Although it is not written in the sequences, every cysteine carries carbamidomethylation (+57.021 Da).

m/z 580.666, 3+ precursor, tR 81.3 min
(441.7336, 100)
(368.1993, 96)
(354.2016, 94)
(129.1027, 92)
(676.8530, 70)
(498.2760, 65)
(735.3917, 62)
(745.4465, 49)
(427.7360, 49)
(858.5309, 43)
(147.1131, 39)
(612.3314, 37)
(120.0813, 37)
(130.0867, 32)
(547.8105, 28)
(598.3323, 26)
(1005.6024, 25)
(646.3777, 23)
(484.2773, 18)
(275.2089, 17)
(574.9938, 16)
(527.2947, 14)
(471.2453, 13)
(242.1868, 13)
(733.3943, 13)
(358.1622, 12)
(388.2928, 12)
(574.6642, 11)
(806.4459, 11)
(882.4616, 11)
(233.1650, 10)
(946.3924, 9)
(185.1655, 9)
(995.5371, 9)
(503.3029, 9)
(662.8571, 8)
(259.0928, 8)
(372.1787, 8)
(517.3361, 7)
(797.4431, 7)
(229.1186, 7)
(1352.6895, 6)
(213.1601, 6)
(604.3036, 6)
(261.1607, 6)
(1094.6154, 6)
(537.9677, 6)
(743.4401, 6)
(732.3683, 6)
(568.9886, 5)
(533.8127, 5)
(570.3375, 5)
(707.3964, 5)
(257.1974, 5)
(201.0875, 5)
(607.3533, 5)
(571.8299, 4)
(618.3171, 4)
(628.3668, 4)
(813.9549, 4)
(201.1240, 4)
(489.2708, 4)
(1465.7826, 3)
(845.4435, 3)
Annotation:
* 147.1131 = y1
* 275.2089 = y2
* 388.2928 = y3
* 517.3361 = y4
* 646.3777 = y5
* 745.4465 = y6
* 858.5309 = y7
* 1005.6024 = y8
* 503.3029 = y8++
* 571.8299 = y9++
* 607.3533 = y10++
* 813.9549 = y13++
* 527.2947 = b4
* 598.3323 = b5
* 735.3917 = b6
* 368.1993 = b6++
* 882.4616 = b7
* 441.7336 = b7++
* 995.5371 = b8
* 498.2760 = b8++
* 1094.6154 = b9
* 547.8105 = b9++
* 612.3314 = b10++
* 1352.6895 = b11
* 676.8530 = b11++
* 1465.7826 = b12
* 733.3943 = b12++
* 797.4431 = b13++
* 129.1027 = y1-H2O
* 130.0867 = y1-NH3
* 257.1974 = y2-H2O
* 628.3668 = y5-H2O
* 489.2708 = b8-H2O++
* 570.3375 = a5
* 707.3964 = a6
* 574.6642 = precursor-H2O+++
* 574.9938 = precursor-NH3+++
* 185.1655 = int LV-CO
* 201.0875 = int EA
* 201.1240 = int VE-CO
* 213.1601 = int LV
* 229.1186 = int VE
* 233.1650 = int FL-CO
* 242.1868 = int LK
* 259.0928 = int EE
* 261.1607 = int FL
* 358.1622 = int VEE
* 372.1787 = int EEL
* 471.2453 = int LVEE
* 120.0813 = immonium F
Hits: {"IQREAHFLVEELKK": "99%"}
Bonds covered: 11 of 13
From protein: Cytochrome P450 2E1 (Cyp2e1, Q05421)
Residues: 147-160
Species: Mus musculus
Neutral mass: 1738.976 Da
Order not fixed by the main ion series: Q2-E4

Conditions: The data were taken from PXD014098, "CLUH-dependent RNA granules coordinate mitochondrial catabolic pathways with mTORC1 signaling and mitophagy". The sample comes from Mus musculus. Protein cleavage by trypsin. The measurements used Q Exactive as the mass spectrometer and HCD for fragmentation.